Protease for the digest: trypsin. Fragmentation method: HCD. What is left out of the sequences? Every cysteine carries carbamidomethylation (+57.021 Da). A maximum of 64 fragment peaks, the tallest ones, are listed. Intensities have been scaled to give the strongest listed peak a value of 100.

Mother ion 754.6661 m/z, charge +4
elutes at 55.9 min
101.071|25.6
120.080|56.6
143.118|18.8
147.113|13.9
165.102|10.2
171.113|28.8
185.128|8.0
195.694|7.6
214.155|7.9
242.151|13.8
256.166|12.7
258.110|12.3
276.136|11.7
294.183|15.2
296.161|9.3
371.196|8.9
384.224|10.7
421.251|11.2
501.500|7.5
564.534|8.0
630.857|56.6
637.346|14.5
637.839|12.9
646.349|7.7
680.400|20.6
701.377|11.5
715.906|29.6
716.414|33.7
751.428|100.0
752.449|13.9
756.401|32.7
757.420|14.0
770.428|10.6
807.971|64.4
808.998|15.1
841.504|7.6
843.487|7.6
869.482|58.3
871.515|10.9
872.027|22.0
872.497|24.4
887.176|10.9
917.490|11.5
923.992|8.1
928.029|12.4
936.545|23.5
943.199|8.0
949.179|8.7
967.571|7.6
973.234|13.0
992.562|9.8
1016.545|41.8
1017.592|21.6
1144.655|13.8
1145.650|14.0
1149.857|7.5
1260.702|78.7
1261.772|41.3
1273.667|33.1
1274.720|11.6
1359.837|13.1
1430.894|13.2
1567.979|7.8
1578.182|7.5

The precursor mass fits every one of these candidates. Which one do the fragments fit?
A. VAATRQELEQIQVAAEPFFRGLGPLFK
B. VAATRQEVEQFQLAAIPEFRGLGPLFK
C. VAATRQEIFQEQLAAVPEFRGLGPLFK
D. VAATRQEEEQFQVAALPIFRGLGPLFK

Answer: C

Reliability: 99%
Ions assigned:
y1: 147.113
y2: 294.183
y11: 1260.702
y11++: 630.857
y12++: 680.400
y13++: 715.906
y14++: 751.428
y15++: 807.971
y25+++: 949.179
b2: 171.113
b3: 242.151
b7: 756.401
b8: 869.482
b9: 1016.545
b11: 1273.667
y9-NH3: 1017.592
y10-H2O: 1145.650
a2: 143.118
a3: 214.155
int(LA): 185.128
int(LAA): 256.166
int(QE): 258.110
int(FQ): 276.136
int(QLAA): 384.224
imm. Q: 101.071
imm. F: 120.080
y13++ 13C: 716.414